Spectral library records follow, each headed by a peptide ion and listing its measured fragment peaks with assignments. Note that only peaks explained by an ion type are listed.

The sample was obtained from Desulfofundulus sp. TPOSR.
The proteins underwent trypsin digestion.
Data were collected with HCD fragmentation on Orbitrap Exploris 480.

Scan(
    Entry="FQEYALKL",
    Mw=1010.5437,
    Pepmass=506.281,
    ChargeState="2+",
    peaks=[(102.0555, 28, "imm(E)"), (120.0812, 999, "imm(F)"), (132.1024, 37, "y1"), (136.0765, 101, "imm(Y)"), (235.1088, 35, "int(YA)"), (242.1877, 91, "y2-H2O"), (243.1712, 31, "y2-NH3"), (258.1096, 30, "int(QE)"), (259.1093, 95, "b2-NH3"), (260.1982, 213, "y2"), (276.1352, 202, "b2"), (293.1160, 34, "int(EY)"), (346.1420, 50, "int(EYA-H2O)"), (364.1527, 163, "int(EYA)"), (373.2829, 73, "y3"), (405.1772, 51, "b3"), (423.7407, 57, "y7-H2O^2"), (444.3179, 68, "y4"), (477.2359, 30, "int(EYAL)"), (607.3846, 100, "y5"), (718.4229, 49, "y6-H2O"), (736.4281, 237, "y6"), (847.4571, 124, "y7-NH3"), (864.4902, 50, "y7")]
)
Assignment confidence: 0.99

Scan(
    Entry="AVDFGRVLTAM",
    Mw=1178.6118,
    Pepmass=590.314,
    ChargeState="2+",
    peaks=[(104.0535, 78, "imm(M)"), (120.0818, 165, "imm(F)"), (143.1187, 801, "a2"), (150.0592, 430, "y1"), (171.1138, 414, "b2"), (173.0937, 129, "int(TA)"), (221.0976, 210, "y2"), (286.1418, 176, "b3"), (322.1473, 49, "y3"), (646.3436, 69, "b6"), (745.4136, 150, "b7"), (747.4215, 213, "y7"), (858.4967, 236, "b8"), (894.4875, 383, "y8"), (941.5285, 60, "b9-H2O"), (959.5370, 235, "b9"), (1009.5210, 999, "y9"), (1030.5704, 130, "b10")]
)
Assignment confidence: 0.99

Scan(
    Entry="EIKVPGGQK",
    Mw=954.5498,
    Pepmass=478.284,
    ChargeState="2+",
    peaks=[(101.0719, 47, "imm(Q)"), (102.0556, 39, "a1"), (129.1029, 759, "y1-H2O"), (130.0870, 131, "y1-NH3"), (147.1135, 176, "y1"), (197.1299, 58, "int(VP)"), (212.1057, 27, "int(PGG)"), (215.1402, 248, "a2"), (228.1732, 25, "int(KV)"), (332.1974, 36, "y3"), (340.1608, 67, "int(PGGQ)"), (353.2214, 40, "b3-H2O"), (357.2222, 97, "y7^2"), (389.2118, 47, "y4"), (413.7656, 53, "y8^2"), (452.2908, 254, "b4-H2O"), (469.2812, 389, "precursor-H2O^2"), (470.2993, 52, "b4"), (486.2697, 999, "y5"), (585.3374, 267, "y6"), (713.4370, 220, "y7")]
)
Assignment confidence: 0.99

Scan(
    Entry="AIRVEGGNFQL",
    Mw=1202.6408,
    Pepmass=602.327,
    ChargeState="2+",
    peaks=[(101.0714, 146, "imm(Q)"), (120.0813, 798, "imm(F)"), (132.1024, 48, "y1"), (157.1340, 98, "a2"), (185.1298, 32, "b2"), (229.0931, 38, "int(GGN)"), (229.1200, 35, "int(VE)"), (242.1513, 157, "y2-H2O"), (243.1347, 150, "y2-NH3"), (260.1617, 69, "y2"), (341.2324, 60, "b3"), (390.2061, 43, "y3-NH3"), (399.2187, 58, "b8^2"), (472.7537, 157, "b9^2"), (528.2709, 58, "b10-NH3^2"), (569.3431, 194, "b5"), (626.3690, 54, "b6"), (683.3868, 148, "b7"), (769.4327, 58, "a8"), (780.4044, 49, "b8-NH3"), (797.4299, 999, "b8"), (916.5035, 333, "a9"), (944.5002, 327, "b9"), (1072.5579, 84, "b10")]
)
Assignment confidence: 0.90